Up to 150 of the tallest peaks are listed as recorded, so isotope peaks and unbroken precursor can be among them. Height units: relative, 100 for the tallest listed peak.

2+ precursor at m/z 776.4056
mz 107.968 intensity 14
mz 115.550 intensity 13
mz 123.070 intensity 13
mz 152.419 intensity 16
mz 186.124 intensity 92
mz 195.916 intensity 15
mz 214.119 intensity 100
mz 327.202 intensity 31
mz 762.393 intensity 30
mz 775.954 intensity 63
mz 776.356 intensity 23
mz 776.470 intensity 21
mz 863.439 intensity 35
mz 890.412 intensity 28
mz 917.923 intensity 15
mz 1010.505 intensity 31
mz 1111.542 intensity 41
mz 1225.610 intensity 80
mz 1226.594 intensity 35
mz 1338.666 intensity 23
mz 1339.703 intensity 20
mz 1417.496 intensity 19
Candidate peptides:
1. NVINTFTQTAHSGR[Label:13C(6)] [0.90]
Molecular formula: C59[13C]6H104N22O22
Mass error: +4.5 ppm
Explained intensity: 61%
Cleavages seen: 6 of 13
Protein: NADPH:adrenodoxin oxidoreductase, mitochondrial (FDXR, P22570)
Residues: 91-104
Measured neutral mass: 1550.797 Da
Order not fixed by the main ion series: N1-V2, Q8-R14
Interpreted peaks: {"214.12": "b2", "186.12": "a2", "1225.61": "y11", "1111.54": "y10", "863.44": "y8", "1010.51": "y9", "327.20": "b3", "762.39": "y7", "1338.67": "y12"}

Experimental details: Taxon: Homo sapiens. Experimental condition: strain: SNU-1; material: cells; health: stomach cancer; fraction: fraction 7. Proteins were cut into peptides with trypsin. Instrument used: Q Exactive. Fragmentation used: HCD.